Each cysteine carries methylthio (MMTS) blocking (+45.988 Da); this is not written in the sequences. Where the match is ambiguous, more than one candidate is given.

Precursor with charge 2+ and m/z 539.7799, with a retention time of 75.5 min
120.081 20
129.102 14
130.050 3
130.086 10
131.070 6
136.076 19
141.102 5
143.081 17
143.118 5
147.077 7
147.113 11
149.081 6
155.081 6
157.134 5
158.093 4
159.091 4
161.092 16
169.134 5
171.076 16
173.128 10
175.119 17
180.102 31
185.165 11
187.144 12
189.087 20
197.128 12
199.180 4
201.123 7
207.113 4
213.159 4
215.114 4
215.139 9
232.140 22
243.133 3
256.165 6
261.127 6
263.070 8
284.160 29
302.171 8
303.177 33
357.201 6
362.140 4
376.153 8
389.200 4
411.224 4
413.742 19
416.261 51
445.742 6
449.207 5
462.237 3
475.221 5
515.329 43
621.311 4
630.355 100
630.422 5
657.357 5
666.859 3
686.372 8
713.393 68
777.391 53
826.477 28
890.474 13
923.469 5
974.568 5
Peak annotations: y1-NH3 = 158.093, a2 = 161.092, b2-H2O = 171.076, y1 = 175.119, int(VL-CO) = 185.165, int(TL-CO) = 187.144, b2 = 189.087, int(TL-H2O) = 197.128, int(VL) = 213.159, y2-NH3 = 215.114, int(TL) = 215.139, y2 = 232.140, int(LM(ox)) = 261.127, int(M(ox)D) = 263.070, b3-H2O = 284.160, b3 = 302.171, y3 = 303.177, y7-CH4SO^2 = 357.201, int(M(ox)DV) = 362.140, int(LM(ox)D) = 376.153, y7^2 = 389.200, y8-CH4SO^2 = 413.742, y4 = 416.261, y8^2 = 445.742, b4 = 449.207, int(LM(ox)DV) = 475.221, y5 = 515.329, y6 = 630.355, y7-CH4SO = 713.393, y7 = 777.391, y8-CH4SO = 826.477, y8 = 890.474
Candidate sequences:
  STLM(ox)DVLAGR | 99%
Elemental formula: C44H79N13O16S | Monoisotopic mass: 1077.5488 Da | Precursor mass error: -3.3 ppm | Bond coverage: 8 of 9 | Observed mass: 1077.545 Da

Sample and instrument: Organism(s): Marchantia polymorpha. The sample was digested using trypsin. Spectra were recorded on Orbitrap Exploris 480 using HCD fragmentation.